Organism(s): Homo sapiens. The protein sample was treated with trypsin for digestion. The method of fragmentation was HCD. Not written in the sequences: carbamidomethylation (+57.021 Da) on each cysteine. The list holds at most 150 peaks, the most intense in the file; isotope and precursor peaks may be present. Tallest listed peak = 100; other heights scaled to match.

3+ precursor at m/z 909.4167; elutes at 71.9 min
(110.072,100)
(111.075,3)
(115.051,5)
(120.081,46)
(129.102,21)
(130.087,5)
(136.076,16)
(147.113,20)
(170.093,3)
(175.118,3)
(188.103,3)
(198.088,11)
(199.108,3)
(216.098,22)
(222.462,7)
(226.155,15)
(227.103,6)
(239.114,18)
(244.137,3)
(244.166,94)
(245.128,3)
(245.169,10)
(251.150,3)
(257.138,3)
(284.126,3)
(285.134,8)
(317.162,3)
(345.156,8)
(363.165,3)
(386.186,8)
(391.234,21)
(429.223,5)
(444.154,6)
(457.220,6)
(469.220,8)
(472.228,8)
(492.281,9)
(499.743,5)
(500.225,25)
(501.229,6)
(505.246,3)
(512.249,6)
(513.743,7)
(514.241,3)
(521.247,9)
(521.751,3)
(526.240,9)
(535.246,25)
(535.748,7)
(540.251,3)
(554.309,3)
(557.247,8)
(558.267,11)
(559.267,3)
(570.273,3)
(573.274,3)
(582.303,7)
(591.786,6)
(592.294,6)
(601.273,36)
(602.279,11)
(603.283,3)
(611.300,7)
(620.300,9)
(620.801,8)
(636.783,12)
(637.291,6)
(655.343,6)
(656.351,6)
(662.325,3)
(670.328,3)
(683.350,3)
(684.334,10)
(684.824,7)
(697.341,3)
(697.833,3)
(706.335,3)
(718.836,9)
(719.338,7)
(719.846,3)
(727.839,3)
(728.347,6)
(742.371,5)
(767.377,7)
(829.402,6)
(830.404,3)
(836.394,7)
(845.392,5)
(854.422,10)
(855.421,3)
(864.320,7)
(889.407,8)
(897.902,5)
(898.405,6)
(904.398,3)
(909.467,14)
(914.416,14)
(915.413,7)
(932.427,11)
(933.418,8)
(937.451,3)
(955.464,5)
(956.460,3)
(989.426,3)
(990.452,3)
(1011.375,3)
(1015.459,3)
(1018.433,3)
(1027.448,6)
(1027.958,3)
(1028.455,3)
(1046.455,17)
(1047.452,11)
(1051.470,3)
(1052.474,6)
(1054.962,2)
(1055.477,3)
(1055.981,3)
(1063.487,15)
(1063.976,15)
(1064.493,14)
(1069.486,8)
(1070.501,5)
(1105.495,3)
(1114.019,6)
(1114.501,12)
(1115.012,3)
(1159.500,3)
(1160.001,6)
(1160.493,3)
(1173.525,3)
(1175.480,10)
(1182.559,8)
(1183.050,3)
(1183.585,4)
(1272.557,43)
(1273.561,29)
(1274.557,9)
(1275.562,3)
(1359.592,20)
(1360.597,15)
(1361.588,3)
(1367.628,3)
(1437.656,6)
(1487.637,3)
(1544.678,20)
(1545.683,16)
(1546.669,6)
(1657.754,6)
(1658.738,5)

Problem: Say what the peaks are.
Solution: y1 at 147.113; y2 at 244.166; y3 at 391.234; y4 at 492.281; y5 at 655.343; y6 at 742.371; y7 at 829.402; y8 at 989.426; y9 at 1046.455; y11 at 1272.557; y11²⁺ at 636.783; y12 at 1359.592; y13 at 1487.637; y14 at 1544.678; y15 at 1657.754; y16²⁺ at 897.902; y19²⁺ at 1063.487; y20²⁺ at 1114.019; b1 at 115.051; b2 at 216.098; b3 at 363.165; b4 at 500.225; b5 at 601.273; b7 at 845.392; b8 at 932.427; b9 at 1069.486; b9²⁺ at 535.246; b10 at 1182.559; b10²⁺ at 591.786; b11²⁺ at 620.300; b12 at 1367.628; b12²⁺ at 684.334; b13²⁺ at 727.839; y1-H2O at 129.102; y1-NH3 at 130.087; y2-H2O at 226.155; y16-NH3²⁺ at 889.407; y19-NH3²⁺ at 1054.962; y20-NH3²⁺ at 1105.495; y21-H2O²⁺ at 1173.525; b2-H2O at 198.088; b3-H2O at 345.156; b8-H2O at 914.416; b9-H2O at 1051.470; b9-H2O²⁺ at 526.240; b11-H2O²⁺ at 611.300; b13-NH3 at 1437.656; b13-H2O²⁺ at 718.836; b14-H2O²⁺ at 767.377; b19-H2O²⁺ at 1027.448; b21-H2O²⁺ at 1159.500; b21-NH3²⁺ at 1160.001; a2 at 188.103; a4 at 472.228; a5 at 573.274; int(TP) at 199.108; int(PE) at 227.103; int(HT) at 239.114; int(PF) at 245.128; int(HL) at 251.150; int(FH-CO) at 257.138; int(PEG) at 284.126; int(FH) at 285.134; int(PEGC) at 444.154; int(PFSH) at 469.220; int(PFSHL) at 582.303; immonium H at 110.072; immonium F at 120.081; immonium Y at 136.076; immonium H 13C at 111.075; y2 13C at 245.169; b4 13C at 501.229; b9²⁺ 13C at 535.748; b5 13C at 602.279; b5 13C2 at 603.283; b11²⁺ 13C at 620.801; b13-H2O²⁺ 13C at 719.338; b13-H2O²⁺ 13C2 at 719.846; y7 13C at 830.404; y16²⁺ 13C at 898.405; b8-H2O 13C at 915.413; b19-H2O²⁺ 13C at 1027.958; b19-H2O²⁺ 13C2 at 1028.455; y9 13C at 1047.452; b21-NH3²⁺ 13C at 1160.493; y11 13C at 1273.561; y11 13C2 at 1274.557; y11 13C3 at 1275.562; y12 13C at 1360.597; y14 13C at 1545.683

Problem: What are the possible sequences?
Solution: (+43.01)-ATFHTPFSHLGQSPEGCSSYTFPK
ID confidence: 99%
Other possibilities: none